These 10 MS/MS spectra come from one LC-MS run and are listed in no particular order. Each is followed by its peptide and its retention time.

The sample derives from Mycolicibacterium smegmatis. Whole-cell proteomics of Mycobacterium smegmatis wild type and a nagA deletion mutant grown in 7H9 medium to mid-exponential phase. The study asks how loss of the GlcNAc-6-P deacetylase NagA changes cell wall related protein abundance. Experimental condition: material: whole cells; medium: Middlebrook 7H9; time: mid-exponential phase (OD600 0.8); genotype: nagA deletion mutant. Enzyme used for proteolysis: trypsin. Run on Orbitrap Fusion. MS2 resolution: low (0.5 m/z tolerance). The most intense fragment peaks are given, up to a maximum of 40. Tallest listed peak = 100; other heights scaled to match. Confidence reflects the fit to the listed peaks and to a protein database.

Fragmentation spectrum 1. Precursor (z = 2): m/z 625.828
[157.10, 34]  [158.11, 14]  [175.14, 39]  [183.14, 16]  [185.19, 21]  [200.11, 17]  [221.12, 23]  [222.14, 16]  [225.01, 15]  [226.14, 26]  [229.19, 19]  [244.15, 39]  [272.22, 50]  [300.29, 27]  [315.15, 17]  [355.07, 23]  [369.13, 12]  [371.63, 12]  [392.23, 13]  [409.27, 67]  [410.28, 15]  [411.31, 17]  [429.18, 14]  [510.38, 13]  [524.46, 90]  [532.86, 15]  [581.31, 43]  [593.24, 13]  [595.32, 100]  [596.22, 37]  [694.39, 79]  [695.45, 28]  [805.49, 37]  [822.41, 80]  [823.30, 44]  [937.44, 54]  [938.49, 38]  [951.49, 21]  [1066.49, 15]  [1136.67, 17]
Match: ADLEQLATHPR, probability 0.99
What each peak is: y1-H2O (157.10), y1 (175.14), y2 (272.22), b3 (300.29), y3-NH3 (392.23), y3 (409.27), y3 13C (410.28), b4-H2O (411.31), b4 (429.18), y4 (510.38), y9 2+ (532.86), y5 (581.31), y6 (694.39), y6 13C (695.45), y7 (822.41), y7 13C (823.30), y8 (951.49)
Elution time: 34.1 minutes

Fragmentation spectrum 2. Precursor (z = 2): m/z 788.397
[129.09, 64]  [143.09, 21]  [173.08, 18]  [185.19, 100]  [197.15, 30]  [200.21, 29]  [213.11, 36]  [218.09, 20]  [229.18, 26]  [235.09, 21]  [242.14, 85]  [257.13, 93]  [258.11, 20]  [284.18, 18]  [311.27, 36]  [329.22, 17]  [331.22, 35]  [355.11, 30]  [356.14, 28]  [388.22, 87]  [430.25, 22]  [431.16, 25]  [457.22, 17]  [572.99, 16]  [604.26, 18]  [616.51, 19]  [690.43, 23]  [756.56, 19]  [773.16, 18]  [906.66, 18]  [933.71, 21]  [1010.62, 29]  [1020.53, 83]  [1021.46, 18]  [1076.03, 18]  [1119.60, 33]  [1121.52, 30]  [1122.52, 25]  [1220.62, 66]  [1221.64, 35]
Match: GAQVTVSSDDADVLAK, probability 0.99
What each peak is: b2 (129.09), y2-H2O (200.21), y2 (218.09), a3 (229.18), b3 (257.13), y3 (331.22), y4 (430.25), b5 (457.22), y6 (616.51), y10 (1020.53), y10 13C (1021.46), y11 (1119.60), y12 (1220.62), y12 13C (1221.64)
Elution time: 46.4 minutes

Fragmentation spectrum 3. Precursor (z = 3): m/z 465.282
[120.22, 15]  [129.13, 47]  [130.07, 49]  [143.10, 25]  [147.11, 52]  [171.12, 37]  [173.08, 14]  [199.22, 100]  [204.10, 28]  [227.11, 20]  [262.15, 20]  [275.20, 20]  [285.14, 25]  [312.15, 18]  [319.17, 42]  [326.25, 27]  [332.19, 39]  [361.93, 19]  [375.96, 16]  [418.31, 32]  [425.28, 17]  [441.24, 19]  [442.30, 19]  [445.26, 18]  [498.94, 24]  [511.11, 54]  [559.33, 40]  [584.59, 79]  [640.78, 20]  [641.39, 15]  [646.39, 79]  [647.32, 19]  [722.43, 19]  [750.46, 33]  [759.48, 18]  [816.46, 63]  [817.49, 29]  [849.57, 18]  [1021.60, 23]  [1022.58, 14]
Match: LIFHRPIVVGDK, probability 0.99
What each peak is: Imm-F (120.22), y1-H2O (129.13), y1-NH3 (130.07), y1 (147.11), a2 (199.22), b2 (227.11), y2 (262.15), y3 (319.17), b8 3+ (326.25), y4 (418.31), y8 2+ (442.30), y9 2+ (511.11), y10 2+ (584.59), y11 2+ (640.78)
Elution time: 36.1 minutes

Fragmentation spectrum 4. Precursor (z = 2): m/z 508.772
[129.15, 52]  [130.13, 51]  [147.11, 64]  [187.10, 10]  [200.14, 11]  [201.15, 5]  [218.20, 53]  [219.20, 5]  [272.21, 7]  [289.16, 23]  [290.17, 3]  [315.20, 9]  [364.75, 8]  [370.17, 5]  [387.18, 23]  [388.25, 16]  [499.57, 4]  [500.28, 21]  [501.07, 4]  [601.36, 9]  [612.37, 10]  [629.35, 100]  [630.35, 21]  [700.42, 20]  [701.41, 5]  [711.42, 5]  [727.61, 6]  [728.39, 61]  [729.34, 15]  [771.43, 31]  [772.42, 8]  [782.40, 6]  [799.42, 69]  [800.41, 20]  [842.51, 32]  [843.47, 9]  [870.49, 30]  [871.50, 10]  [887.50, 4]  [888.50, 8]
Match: RDDLEVAAK, probability 0.99
What each peak is: a1 (129.15), y1 (147.11), y2-H2O (200.14), y2 (218.20), y3 (289.16), b5 2+ (315.20), b3-NH3 (370.17), b3 (387.18), y4 (388.25), a5 (601.36), y6-H2O or b5-NH3 (612.37), b5 (629.35), a6 (700.42), b6-NH3 (711.42), b6 (728.39), b6 13C (729.34), b7-NH3 (782.40), b7 (799.42), b7 13C (800.41), b8 (870.49), b8 13C (871.50)
Elution time: 22.3 minutes

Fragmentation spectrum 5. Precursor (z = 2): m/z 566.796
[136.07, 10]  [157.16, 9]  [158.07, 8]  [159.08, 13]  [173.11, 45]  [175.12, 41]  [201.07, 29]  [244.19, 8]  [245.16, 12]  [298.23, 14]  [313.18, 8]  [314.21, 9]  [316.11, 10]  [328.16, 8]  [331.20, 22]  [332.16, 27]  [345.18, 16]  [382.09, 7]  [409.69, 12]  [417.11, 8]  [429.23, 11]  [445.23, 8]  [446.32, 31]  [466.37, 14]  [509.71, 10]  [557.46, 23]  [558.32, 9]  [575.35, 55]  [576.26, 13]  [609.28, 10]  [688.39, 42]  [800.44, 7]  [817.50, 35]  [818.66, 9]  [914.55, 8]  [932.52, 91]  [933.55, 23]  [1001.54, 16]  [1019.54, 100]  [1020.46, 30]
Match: ISDEIETGLR, probability 0.99
What each peak is: y1-H2O (157.16), a2 (173.11), y1 (175.12), b2 (201.07), b3-H2O (298.23), b3 (316.11), y3-NH3 (328.16), y3 (345.18), a4 (417.11), y4-NH3 (429.23), b4 (445.23), y4 (446.32), y5 (575.35), y5 13C (576.26), y6 (688.39), y7-NH3 (800.44), y7 (817.50), y7 13C (818.66), y8-H2O (914.55), y8 (932.52), y8 13C (933.55), y9-H2O (1001.54), y9 (1019.54), y9 13C (1020.46)
Elution time: 42.0 minutes

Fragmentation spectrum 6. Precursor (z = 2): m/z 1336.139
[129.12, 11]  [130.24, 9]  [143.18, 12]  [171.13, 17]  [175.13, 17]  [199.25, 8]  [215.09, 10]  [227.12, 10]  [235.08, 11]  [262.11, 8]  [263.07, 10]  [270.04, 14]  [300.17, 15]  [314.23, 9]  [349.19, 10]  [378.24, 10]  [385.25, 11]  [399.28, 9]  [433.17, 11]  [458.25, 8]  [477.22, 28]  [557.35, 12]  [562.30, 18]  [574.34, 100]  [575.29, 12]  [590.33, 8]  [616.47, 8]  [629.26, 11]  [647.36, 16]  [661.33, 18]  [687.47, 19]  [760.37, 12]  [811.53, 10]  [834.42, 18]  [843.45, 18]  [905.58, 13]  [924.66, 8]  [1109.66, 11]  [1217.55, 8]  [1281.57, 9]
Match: AVVDFDLPEPGSYATGM(+15.99)AFLPQSSR, probability 0.99
What each peak is: a2 (143.18), b2 (171.13), y1 (175.13), y2 (262.11), y3 (349.19), b4 (385.25), y4 (477.22), y5-NH3 (557.35), y5 (574.34), y5 13C (575.29), b6-H2O (629.26), b6 (647.36), y6 (687.47), b7 (760.37), y7 (834.42), y16 2+ (843.45), y8 (905.58), y10 (1109.66), y12 (1281.57)
Elution time: 102.7 minutes

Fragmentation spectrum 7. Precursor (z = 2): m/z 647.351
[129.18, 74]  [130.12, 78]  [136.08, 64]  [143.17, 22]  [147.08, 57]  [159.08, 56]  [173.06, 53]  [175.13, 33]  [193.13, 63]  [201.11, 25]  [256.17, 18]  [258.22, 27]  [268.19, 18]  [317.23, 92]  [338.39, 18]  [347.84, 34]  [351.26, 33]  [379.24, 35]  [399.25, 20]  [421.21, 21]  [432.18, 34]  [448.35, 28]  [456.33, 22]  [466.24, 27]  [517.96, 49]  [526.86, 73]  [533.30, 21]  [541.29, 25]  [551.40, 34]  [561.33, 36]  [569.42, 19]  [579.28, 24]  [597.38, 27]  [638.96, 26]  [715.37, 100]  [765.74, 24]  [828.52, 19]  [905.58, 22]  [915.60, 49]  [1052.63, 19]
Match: AGLHSLPWDGLK, probability 0.99
What each peak is: b2 or y1-H2O (129.18), y1-NH3 (130.12), y1 (147.08), Imm-W (159.08), y3 (317.23), a4 (351.26), b4 (379.24), y4 (432.18), b5-H2O (448.35), b5 (466.24), b10 2+ or y9-H2O 2+ (517.96), y9 2+ (526.86), b6-H2O (561.33), b6 (579.28), y6 (715.37), y7 (828.52), y8 (915.60), y9 (1052.63)
Elution time: 58.2 minutes

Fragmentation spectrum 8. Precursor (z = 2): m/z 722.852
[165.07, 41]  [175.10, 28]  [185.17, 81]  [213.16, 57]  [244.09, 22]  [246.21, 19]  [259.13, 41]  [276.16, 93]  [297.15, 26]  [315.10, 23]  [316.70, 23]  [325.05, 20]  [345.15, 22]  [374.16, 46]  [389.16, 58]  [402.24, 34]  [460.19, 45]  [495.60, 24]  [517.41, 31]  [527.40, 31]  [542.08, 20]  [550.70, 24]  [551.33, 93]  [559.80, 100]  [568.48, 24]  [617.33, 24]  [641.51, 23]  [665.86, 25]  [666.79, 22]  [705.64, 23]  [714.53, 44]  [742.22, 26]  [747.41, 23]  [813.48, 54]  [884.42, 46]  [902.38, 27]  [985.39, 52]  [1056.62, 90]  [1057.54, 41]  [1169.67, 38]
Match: M(+15.99)QIATAATNHNTR, probability 0.99
What each peak is: y1 (175.10), b2-NH3 or y2-NH3 (259.13), y2 or b2 (276.16), b3 (389.16), b4 (460.19), y4 (527.40), y5 (641.51), y6 (742.22), y7 (813.48), y8 (884.42), y9 (985.39), y10 (1056.62), y10 13C (1057.54), y11 (1169.67)
Elution time: 19.9 minutes

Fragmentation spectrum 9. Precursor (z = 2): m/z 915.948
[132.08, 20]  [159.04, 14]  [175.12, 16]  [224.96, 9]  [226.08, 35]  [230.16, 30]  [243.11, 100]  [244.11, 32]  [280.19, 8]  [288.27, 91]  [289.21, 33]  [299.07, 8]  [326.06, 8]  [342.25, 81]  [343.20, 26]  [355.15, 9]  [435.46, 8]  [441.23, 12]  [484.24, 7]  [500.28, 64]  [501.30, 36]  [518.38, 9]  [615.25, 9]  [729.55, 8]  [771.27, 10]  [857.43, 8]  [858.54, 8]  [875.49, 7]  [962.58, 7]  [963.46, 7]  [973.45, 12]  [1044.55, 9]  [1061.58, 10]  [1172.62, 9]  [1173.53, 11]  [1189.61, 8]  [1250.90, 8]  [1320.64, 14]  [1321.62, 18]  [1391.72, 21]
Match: NQVVAFEADELDPDLR, probability 0.99
What each peak is: y1 (175.12), b2-H2O (224.96), b2-NH3 (226.08), b2 (243.11), y2 (288.27), b3 (342.25), b4 (441.23), a5 (484.24), y4 (500.28), y5 (615.25), b7-NH3 (771.27), y7 (857.43), y10 (1172.62)
Elution time: 84.3 minutes

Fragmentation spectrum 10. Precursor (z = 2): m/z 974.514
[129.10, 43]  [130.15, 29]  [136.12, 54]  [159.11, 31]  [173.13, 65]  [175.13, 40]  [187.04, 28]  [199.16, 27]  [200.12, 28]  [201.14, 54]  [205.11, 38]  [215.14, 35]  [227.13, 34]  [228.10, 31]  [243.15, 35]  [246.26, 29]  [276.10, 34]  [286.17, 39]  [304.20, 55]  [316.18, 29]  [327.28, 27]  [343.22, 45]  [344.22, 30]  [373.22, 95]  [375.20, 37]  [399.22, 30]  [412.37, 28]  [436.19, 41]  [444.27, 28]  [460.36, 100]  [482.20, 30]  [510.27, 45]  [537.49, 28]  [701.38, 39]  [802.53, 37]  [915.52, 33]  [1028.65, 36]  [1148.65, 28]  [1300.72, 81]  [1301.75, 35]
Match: FGVAC(+57.02)IGSQLLTGALSPEK, probability 0.99
What each peak is: y1-H2O (129.10), b2-H2O (187.04), b2 (205.11), y2 or a3 (276.10), b3-H2O (286.17), b3 (304.20), y3 (373.22), b4 (375.20), y4 (460.36), y7 (701.38), y8 (802.53), y9 (915.52), y10 (1028.65), y13 (1300.72), y13 13C (1301.75)
Elution time: 102.6 minutes